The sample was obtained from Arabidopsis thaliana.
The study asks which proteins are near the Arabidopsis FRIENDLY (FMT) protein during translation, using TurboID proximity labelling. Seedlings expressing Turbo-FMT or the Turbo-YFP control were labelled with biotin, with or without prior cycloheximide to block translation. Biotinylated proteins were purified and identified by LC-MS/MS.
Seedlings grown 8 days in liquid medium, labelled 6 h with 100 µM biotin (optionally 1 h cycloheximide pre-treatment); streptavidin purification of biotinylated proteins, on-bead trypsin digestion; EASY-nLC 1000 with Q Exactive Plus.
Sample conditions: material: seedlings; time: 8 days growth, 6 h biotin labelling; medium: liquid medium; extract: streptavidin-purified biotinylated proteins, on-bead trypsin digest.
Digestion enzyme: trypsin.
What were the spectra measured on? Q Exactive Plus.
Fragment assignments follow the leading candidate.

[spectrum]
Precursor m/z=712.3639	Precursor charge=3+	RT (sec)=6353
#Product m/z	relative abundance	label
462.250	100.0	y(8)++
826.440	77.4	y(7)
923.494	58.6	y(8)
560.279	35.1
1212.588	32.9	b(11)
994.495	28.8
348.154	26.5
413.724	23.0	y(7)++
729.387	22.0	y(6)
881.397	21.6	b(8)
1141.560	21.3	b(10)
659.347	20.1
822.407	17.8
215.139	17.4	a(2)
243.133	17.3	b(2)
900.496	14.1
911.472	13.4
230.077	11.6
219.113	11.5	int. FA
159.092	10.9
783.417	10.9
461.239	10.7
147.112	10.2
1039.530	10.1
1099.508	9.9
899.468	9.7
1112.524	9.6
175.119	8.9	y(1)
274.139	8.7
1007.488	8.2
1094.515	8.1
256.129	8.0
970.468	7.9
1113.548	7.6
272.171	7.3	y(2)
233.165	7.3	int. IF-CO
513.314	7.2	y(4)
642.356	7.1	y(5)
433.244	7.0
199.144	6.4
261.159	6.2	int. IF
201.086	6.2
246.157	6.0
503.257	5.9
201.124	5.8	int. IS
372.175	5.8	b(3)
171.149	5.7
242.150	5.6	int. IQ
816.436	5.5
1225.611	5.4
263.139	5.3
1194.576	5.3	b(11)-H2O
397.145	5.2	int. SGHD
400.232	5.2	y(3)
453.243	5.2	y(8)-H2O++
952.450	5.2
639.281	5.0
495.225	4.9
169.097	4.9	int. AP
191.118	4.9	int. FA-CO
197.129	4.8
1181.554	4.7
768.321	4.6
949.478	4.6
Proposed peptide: IEEISGHDIFAPPSEIQPR (0.99)
Formula: C95H147N25O31
Explained intensity: 56%
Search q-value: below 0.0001
Measured neutral mass: 2134.070 Da
Order taken from the database: I1-E2, I4-D8, I9-F10